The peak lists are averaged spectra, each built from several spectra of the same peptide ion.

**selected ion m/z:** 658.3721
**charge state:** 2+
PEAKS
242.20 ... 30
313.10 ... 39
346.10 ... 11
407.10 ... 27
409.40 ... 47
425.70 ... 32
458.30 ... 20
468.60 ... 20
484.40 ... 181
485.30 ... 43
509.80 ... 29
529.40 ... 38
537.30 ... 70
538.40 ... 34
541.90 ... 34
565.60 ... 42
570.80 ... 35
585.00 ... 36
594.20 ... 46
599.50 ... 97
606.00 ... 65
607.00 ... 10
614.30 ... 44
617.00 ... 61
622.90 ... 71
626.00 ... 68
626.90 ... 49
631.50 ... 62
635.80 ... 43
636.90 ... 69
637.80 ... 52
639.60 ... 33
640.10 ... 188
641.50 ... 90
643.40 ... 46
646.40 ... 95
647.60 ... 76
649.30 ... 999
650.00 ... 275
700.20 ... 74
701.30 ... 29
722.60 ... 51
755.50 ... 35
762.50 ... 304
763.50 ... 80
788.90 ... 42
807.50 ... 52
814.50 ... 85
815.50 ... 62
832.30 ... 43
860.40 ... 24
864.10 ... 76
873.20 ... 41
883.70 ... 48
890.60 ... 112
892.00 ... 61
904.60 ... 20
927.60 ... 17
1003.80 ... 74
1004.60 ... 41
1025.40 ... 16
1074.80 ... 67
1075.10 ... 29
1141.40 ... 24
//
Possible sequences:
- QLALQYDPIVR 99%
PTMs: none | Chemical formula: C60H98N16O17 | Calculated mass: 1314.7296 Da | Share of listed intensity explained: 44% | Bond coverage: 6 of 10 | Taxon: Schizosaccharomyces pombe | Residues whose order the peaks leave open: Q1-L2, P8-R11
Peak annotations: 242.20: b2; 409.40: b4-NH3; 484.40: y4; 485.30: y4 iso1; 599.50: y5; 649.30: precursor-H2O++; 762.50: y6; 763.50: y6 iso1; 814.50: b7-H2O; 890.60: y7; 1003.80: y8; 1074.80: y9

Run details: Derived from Schizosaccharomyces pombe. Frag. method: CID. Expect fragment mass errors of up to 0.5 m/z.